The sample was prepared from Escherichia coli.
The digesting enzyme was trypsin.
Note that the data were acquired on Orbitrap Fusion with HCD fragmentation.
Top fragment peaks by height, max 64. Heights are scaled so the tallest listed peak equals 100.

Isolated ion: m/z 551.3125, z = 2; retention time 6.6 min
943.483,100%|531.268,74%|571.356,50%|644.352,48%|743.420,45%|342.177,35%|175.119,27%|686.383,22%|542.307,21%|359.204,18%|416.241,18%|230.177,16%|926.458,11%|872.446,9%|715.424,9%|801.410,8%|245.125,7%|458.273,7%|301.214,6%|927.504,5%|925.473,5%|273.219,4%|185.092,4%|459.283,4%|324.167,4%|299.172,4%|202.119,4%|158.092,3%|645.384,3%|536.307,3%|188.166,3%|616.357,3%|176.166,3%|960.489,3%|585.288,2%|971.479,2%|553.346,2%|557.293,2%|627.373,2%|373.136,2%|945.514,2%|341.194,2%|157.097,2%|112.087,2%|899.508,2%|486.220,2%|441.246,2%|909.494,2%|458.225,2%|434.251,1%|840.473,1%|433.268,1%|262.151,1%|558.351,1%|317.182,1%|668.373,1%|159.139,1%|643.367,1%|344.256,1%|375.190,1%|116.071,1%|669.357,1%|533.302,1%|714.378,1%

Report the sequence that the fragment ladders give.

Precursor m/z 551.3125 at 2+ works out to 1100.610 Da neutral mass.

y ladder, read from the C-terminal end, beginning with water plus a proton (19.018):
y1 175.119: +156.101 = R
y2 262.151: +87.032 = S
y3 359.204: +97.053 = P
y4 458.273: +99.069 = V
y5 571.356: +113.083 = L/I
y6 686.383: +115.027 = D
y7 801.410: +115.027 = D
MH+ exceeds the last y ion by 300.21, corresponding to A with the terminal +229.16

b ladder, starting at 1.007 for a proton, read from the N-terminus:
b ion 644.352: +643.345 = a gap of unknown composition
b ion 743.420: +99.068 = V
b ion 840.473: +97.053 = P
b ion 927.504: +87.031 = S
From the last b ion to the whole peptide (MH+ - H2O): 156.10 = R

Matched to [TMT6plex]-ADDIVPSR, 1100.603 Da calc. These steps cannot tell L from I.

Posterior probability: 0.99
Fragment ions:
  571.356 y5
  644.352 b4
  743.420 b5
  342.177 y3-NH3
  175.119 y1
  686.383 y6
  542.307 precursor-H2O++
  359.204 y3
  715.424 a5
  801.410 y7
  245.125 y2-NH3
  458.273 y4
  927.504 b7
  185.092 PS internal
  158.092 y1-NH3
  553.346 y5-H2O
  341.194 y3-H2O
  157.097 PS-CO internal
  112.087 imm R-NH3
  899.508 a7
  441.246 y4-NH3
  909.494 b7-H2O
  840.473 b6
  262.151 y2
  668.373 y6-H2O
  669.357 y6-NH3